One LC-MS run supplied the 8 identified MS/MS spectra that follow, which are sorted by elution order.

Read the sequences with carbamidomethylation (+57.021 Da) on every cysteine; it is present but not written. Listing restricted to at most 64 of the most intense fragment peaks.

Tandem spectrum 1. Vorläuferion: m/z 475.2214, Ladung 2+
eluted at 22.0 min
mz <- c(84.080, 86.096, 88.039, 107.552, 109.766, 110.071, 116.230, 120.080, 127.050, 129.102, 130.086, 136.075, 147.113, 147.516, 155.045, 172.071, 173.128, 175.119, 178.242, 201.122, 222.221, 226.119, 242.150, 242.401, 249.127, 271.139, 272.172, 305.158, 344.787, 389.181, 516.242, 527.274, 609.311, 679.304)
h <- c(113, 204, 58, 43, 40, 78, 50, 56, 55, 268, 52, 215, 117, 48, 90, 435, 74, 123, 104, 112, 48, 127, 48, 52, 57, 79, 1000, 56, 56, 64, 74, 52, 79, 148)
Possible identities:
* GNVYEDPR (confident)
Peak assignments: y_2 = 272.172, b_2 = 172.071, immonium Y = 136.075, y_5 = 679.304, y_1 = 175.119, b_2-NH3 = 155.045, b_3 = 271.139, y_4 = 516.242, immonium D = 88.039

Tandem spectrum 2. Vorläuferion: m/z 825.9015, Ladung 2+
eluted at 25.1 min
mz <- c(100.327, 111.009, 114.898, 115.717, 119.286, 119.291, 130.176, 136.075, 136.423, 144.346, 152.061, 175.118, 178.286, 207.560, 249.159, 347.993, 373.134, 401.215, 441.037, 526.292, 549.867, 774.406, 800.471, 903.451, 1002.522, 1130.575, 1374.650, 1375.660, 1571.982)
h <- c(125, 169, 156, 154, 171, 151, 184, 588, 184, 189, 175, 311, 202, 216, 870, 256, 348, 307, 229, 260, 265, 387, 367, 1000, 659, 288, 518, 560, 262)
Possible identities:
* YIDEQVEEEKNVR (confident)
Peak assignments: y_7 = 903.451, a_2 = 249.159, y_8 = 1002.522, immonium Y = 136.075, y_11 M+1 = 1375.660, y_11 = 1374.650, y_6 = 774.406, int(DEQ) = 373.134, y_1 = 175.118, y_9 = 1130.575

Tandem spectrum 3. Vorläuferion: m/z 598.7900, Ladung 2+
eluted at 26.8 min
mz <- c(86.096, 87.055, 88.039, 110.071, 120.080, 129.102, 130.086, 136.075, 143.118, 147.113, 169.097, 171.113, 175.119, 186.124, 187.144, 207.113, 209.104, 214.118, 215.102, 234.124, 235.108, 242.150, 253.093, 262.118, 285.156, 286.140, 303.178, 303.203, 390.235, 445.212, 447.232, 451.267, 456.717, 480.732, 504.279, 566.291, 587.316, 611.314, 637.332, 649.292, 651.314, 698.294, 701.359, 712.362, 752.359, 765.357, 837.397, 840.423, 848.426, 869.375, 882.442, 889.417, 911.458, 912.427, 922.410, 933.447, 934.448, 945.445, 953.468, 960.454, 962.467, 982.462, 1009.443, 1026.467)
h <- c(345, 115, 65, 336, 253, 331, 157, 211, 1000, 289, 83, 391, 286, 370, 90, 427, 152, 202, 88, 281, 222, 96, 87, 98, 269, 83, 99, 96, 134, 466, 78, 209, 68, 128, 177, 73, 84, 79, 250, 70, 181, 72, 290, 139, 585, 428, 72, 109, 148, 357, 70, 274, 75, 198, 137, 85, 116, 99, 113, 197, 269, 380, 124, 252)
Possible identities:
* GINFNM[Oxidation]NSGVK (confident)
Peak assignments: a_2 = 143.118, y_7 = 765.357, b_2 = 171.113, immonium L/I = 86.096, y_1-H2O = 129.102, y_7-CH4SO = 701.359, y_1 = 147.113, y_9-CH4SO = 962.467, b_3 = 285.156, immonium F = 120.080, y_9 = 1026.467, y_8 = 912.427, y_6 = 651.314, y_5 = 504.279, y_1-NH3 = 130.086, y_8-CH4SO = 848.426, y_4 = 390.235, y_9-NH3 = 1009.443, immonium N = 87.055, y_3 = 303.203, y_6-CH4SO = 587.316, y_8²⁺ = 456.717
Apparently also in the isolation window: SFAHDADLYR (2+, m/z 597.78): y_1 = 175.119, b_2 = 235.108, y_3 = 451.267, y_4 = 566.291, y_5 = 637.332, y_6 = 752.359, y_7 = 889.417, y_8 = 960.454

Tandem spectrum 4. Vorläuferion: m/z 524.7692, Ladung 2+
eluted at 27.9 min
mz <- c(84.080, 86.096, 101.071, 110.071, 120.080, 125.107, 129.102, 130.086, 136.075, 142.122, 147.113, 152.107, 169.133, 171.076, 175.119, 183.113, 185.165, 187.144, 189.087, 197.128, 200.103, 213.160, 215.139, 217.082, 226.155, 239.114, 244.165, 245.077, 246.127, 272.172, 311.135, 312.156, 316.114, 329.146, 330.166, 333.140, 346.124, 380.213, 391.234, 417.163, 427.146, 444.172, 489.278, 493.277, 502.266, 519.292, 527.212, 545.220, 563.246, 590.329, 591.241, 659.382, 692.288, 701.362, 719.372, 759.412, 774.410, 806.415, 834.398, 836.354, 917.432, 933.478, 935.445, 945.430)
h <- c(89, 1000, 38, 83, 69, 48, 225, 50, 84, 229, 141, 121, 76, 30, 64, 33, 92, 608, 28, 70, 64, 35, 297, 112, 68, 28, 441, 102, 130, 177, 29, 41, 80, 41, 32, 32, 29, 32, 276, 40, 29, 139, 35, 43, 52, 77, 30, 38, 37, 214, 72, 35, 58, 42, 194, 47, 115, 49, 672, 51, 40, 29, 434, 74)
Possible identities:
* LTDEAQFPK (confident)
Peak assignments: immonium L/I = 86.096, y_7 = 834.398, a_2 = 187.144, y_2 = 244.165, y_8 = 935.445, b_2 = 215.139, y_3 = 391.234, y_1-H2O = 129.102, y_5 = 590.329, y_6 = 719.372, y_1 = 147.113, int(DEAQ) = 444.172, int(TD) = 217.082, int(DE) = 245.077, immonium K-NH3 = 84.080, int(DEA) = 316.114, y_4 = 519.292, b_2-H2O = 197.128, immonium F = 120.080, y_2-H2O = 226.155, int(AQ) = 200.103, y_4-NH3 = 502.266, y_1-NH3 = 130.086, y_6-H2O = 701.362, b_3-H2O = 312.156, int(EAQ) = 329.146, int(TDEA) = 417.163, y_8-H2O = 917.432, immonium Q = 101.071, b_3 = 330.166, int(EAQ-H2O) = 311.135, int(TDE) = 346.124, int(TD-CO) = 189.087

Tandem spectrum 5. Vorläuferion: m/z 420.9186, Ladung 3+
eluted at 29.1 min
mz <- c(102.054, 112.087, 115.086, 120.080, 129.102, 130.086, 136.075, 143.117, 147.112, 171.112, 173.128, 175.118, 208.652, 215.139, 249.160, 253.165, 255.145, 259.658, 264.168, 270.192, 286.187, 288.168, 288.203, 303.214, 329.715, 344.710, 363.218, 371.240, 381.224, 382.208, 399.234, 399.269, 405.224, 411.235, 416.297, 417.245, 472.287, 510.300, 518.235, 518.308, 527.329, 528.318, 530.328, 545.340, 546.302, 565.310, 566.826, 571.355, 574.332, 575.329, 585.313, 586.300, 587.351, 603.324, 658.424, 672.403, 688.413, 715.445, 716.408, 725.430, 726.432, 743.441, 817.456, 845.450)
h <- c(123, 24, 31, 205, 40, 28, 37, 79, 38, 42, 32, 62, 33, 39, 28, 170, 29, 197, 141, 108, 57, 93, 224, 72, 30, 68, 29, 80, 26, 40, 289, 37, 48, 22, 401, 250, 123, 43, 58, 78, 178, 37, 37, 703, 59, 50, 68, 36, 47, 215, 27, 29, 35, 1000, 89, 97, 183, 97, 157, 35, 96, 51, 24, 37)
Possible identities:
* LREFGLELRK (confident)
Peak assignments: b_5 = 603.324, y_4 = 545.340, y_3 = 416.297, b_3 = 399.234, a_5 = 575.329, immonium F = 120.080, a_6 = 688.413, y_4-H2O = 527.329, b_2-NH3 = 253.165, b_6 = 716.408, y_4-H2O²⁺ = 264.168, immonium E = 102.054, b_2 = 270.192, y_6 = 715.445, y_5 = 658.424, a_3 = 371.240, a_4 = 518.308, y_2 = 303.214, b_4 = 546.302, y_2-NH3 = 286.187, y_9²⁺ = 574.332, y_1-H2O = 129.102, b_3-NH3 = 382.208, y_1 = 147.112, y_3-NH3 = 399.269, y_4-NH3 = 528.318, b_7 = 845.450, y_3²⁺ = 208.652, y_5²⁺ = 329.715, b_5-NH3 = 586.300, y_1-NH3 = 130.086, b_5-H2O = 585.313, b_3-H2O = 381.224, immonium R-NH3 = 112.087, a_7 = 817.456
Apparently also in the isolation window: VATVSLPR (2+, m/z 421.76): b_2 = 171.112, y_1 = 175.118, y_4 = 472.287, y_5 = 571.355, y_6 = 672.403, y_7 = 743.441

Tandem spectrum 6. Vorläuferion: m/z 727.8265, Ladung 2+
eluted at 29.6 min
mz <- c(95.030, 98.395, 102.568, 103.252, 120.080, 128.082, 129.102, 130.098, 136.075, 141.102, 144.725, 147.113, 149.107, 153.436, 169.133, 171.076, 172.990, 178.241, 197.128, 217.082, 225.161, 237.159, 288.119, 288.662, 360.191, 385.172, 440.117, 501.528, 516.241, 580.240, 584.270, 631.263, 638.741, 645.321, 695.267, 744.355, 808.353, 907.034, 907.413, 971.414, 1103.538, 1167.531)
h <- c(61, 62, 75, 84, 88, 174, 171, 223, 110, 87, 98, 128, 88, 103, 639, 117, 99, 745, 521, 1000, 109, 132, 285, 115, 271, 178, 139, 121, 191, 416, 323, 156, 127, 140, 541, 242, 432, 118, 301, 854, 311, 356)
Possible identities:
* TDAPVYIDGDM[Oxidation]NK (confident)
Peak assignments: b_2 = 217.082, y_8 = 971.414, int(PV-CO) = 169.133, y_6 = 695.267, int(PV) = 197.128, y_7 = 808.353, y_5 = 580.240, y_10 = 1167.531, y_10²⁺ = 584.270, y_10-CH4SO = 1103.538, y_8-CH4SO = 907.413, b_3 = 288.119, int(PVY) = 360.191, y_7-CH4SO = 744.355, y_5-CH4SO = 516.241, b_4 = 385.172, y_1-H2O = 129.102, int(PVYIDG) = 645.321, y_1 = 147.113, immonium Y = 136.075

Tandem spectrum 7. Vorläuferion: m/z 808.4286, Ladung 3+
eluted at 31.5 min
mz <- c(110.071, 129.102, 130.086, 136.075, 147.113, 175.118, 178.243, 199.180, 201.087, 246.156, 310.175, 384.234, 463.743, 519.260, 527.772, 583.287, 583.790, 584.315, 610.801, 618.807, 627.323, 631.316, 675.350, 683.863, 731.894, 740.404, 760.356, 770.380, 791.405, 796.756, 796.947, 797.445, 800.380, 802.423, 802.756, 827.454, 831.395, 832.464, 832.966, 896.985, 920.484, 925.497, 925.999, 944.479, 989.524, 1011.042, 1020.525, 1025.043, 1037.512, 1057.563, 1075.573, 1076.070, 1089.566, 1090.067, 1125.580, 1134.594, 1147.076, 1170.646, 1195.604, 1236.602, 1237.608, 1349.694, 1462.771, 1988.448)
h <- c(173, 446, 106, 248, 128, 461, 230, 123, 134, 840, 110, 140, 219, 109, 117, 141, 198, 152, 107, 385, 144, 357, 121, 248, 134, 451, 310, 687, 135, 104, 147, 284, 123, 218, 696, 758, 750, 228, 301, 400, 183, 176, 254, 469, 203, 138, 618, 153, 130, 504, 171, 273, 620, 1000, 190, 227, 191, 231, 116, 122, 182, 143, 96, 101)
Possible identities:
* INRAEADRQQAILIAEGQAEAR (confident)
Peak assignments: y_20-NH3²⁺ = 1090.067, y_2 = 246.156, y_15²⁺ = 827.454, y_8 = 831.395, precursor-NH3³⁺ = 802.756, b_7 = 770.380, b_20²⁺ = 1089.566, y_19²⁺ = 1020.525, y_10 = 1057.563, y_9 = 944.479, y_1 = 175.118, b_13²⁺ = 740.404, b_16²⁺ = 896.985, b_11-NH3²⁺ = 618.807, y_6 = 631.316, y_7 = 760.356, b_15²⁺ M+1 = 832.966, b_17²⁺ M+1 = 925.999, b_12²⁺ = 683.863, y_11 = 1170.646, b_15²⁺ = 832.464, b_8²⁺ = 463.743, precursor-H2O³⁺ = 802.423, b_18²⁺ = 989.524, b_10-NH3²⁺ M+1 = 583.790, y_21-NH3²⁺ = 1147.076, y_17²⁺ = 920.484, b_11-NH3 M+1 = 1237.608, b_17²⁺ = 925.497, b_19²⁺ = 1025.043, b_5 = 584.315, b_14²⁺ = 796.947, b_11²⁺ = 627.323, b_12-NH3 = 1349.694, b_10-NH3²⁺ = 583.287, b_3 = 384.234, int(AE) = 201.087, b_13-NH3²⁺ = 731.894, b_9-NH3 = 1037.512, b_11-NH3 = 1236.602, b_12-NH3²⁺ = 675.350, b_9²⁺ = 527.772, b_9-NH3²⁺ = 519.260, b_13-NH3 = 1462.771

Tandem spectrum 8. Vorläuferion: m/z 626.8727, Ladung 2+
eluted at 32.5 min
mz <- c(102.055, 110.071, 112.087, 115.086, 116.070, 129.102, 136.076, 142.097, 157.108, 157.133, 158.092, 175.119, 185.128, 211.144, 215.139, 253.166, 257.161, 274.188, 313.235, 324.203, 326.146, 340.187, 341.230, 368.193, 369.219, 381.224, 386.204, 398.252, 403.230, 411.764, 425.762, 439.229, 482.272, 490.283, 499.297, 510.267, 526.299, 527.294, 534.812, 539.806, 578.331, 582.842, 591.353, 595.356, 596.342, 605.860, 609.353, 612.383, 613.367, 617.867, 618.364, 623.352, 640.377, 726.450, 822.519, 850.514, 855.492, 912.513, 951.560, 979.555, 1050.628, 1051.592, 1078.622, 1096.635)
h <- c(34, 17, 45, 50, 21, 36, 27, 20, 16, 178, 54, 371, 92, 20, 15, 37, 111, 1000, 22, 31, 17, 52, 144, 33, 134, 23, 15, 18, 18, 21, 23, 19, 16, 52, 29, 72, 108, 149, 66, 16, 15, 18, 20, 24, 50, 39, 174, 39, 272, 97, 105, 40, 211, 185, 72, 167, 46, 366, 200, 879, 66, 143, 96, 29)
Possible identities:
* ALRGELPLEVR (confident)
Peak assignments: y_2 = 274.188, b_9 = 979.555, y_1 = 175.119, y_8 = 912.513, y_5 = 613.367, b_6 = 640.377, a_9 = 951.560, y_6 = 726.450, a_2 = 157.133, b_8 = 850.514, b_5 = 527.294, b_3 = 341.230, y_9-NH3 = 1051.592, b_7²⁺ = 369.219, y_2-NH3 = 257.161, y_9-NH3²⁺ = 526.299, precursor-NH3²⁺ = 618.364, precursor-H2O²⁺ = 617.867, b_10 = 1078.622, b_2 = 185.128, a_8 = 822.519, b_5-NH3 = 510.267, a_10 = 1050.628, y_9²⁺ = 534.812, y_1-NH3 = 158.092, int(ELP) = 340.187, b_9²⁺ = 490.283, y_5-NH3 = 596.342, y_7 = 855.492, immonium R-NH3 = 112.087, b_6-NH3 = 623.352, a_6 = 612.383, immonium E = 102.055, b_3-NH3 = 324.203, a_5 = 499.297, y_5-H2O = 595.356, b_8²⁺ = 425.762, b_4-NH3 = 381.224, a_3 = 313.235, y_10²⁺ = 591.353, int(LP) = 211.144, y_3 = 403.230, y_10-NH3²⁺ = 582.842, b_4 = 398.252, y_1-H2O = 157.108, y_3-NH3 = 386.204

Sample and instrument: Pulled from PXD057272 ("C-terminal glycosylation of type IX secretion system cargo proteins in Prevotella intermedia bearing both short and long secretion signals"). The specimen is from Prevotella intermedia ATCC 25611 = DSM 20706. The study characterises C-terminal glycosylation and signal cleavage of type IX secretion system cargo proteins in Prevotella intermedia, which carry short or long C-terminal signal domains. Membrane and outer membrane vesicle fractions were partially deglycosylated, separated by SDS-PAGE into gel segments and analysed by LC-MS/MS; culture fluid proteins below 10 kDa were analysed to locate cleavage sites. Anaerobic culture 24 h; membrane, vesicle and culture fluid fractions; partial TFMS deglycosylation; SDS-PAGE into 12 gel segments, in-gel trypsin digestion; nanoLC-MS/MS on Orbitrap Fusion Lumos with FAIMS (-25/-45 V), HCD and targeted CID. The sample: strain: ATCC 25611; medium: brain-heart infusion and tryptic soy broth with hemin, vitamin K and cysteine; time: 24 h growth. Proteolysis was carried out with trypsin. Acquisition was done on Orbitrap Fusion Lumos.